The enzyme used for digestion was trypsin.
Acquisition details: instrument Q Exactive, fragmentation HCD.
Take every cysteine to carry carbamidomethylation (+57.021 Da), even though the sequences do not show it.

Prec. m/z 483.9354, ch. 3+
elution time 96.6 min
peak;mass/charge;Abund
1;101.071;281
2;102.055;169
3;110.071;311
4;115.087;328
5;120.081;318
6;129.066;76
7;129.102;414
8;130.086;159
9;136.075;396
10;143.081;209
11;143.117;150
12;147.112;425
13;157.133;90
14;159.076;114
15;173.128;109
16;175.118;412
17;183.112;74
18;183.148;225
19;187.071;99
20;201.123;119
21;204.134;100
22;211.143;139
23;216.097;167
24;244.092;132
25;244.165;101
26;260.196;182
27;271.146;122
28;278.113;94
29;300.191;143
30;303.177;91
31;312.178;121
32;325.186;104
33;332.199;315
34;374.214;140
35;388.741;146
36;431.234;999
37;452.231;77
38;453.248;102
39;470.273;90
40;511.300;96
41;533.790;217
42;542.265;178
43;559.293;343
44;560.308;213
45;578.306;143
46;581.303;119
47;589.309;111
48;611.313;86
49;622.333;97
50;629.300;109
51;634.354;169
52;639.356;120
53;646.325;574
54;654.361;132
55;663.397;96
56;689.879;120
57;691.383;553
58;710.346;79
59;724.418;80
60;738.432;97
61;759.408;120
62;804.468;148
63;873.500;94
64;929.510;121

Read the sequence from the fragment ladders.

Since the precursor at m/z 483.9354 has charge 3+, its neutral mass is 1448.784 Da.

y-ion series, C-terminus onward, starting at 19.018 (water plus a proton):
y1 175.118: +156.100 = R
y2 303.177: +128.059 = Q
y3 374.214: +71.037 = A
y4 431.234: +57.020 = G
y5 559.293: +128.059 = Q
y6 646.325: +87.032 = S
y7 759.408: +113.083 = L/I
y9 929.510: +170.102 = a gap that fits A + V, or G + L/I (order open)
Mass difference, last y ion to MH+: 520.28 = a gap that this step does not resolve

Start at 1.007 (a proton) and follow the b series from the N-terminus:
b2 143.081: +142.074 = tentatively A + A
b ion 578.306: +435.225 = a gap that this step does not resolve
b ion 691.383: +113.077 = L/I
b ion 804.468: +113.085 = L/I

Given the precursor mass, the b ion at 143.081 and the y ion at 929.510 break bonds that are 378.21 apart: a gap that this step does not resolve
Given the precursor mass, the b ion at 578.306 and the y ion at 929.510 break bonds that are 57.02 apart: G

Combined: [142.074][378.21]GLLSQGAQR. These steps give only the mass of each gap. Mass does not tell L from I, so L stands for either.

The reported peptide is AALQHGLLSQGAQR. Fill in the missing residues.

142.074 = AA (calculated 142.074)
378.21 = LQH (calculated 378.202)
Whole peptide: calculated 1448.785 Da, measured 1448.784.

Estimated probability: 0.99
Peak assignments:
| m/z | ion |
|---|---|
| 101.071 | Imm-Q |
| 110.071 | Imm-H |
| 115.087 | a_2 |
| 129.066 | int GA |
| 143.081 | b_2 |
| 173.128 | int LS-28 |
| 175.118 | y_1 |
| 183.112 | int LS-18 |
| 201.123 | int LS |
| 216.097 | int SQ |
| 303.177 | y_2 |
| 374.214 | y_3 |
| 431.234 | y_4 |
| 533.790 | y_10^2 |
| 542.265 | y_5-17 |
| 559.293 | y_5 |
| 578.306 | b_6 |
| 589.309 | y_11-17^2 |
| 629.300 | y_6-17 |
| 646.325 | y_6 |
| 654.361 | y_12^2 |
| 689.879 | y_13^2 |
| 691.383 | b_7 |
| 759.408 | y_7 |
| 804.468 | b_8 |
| 929.510 | y_9 |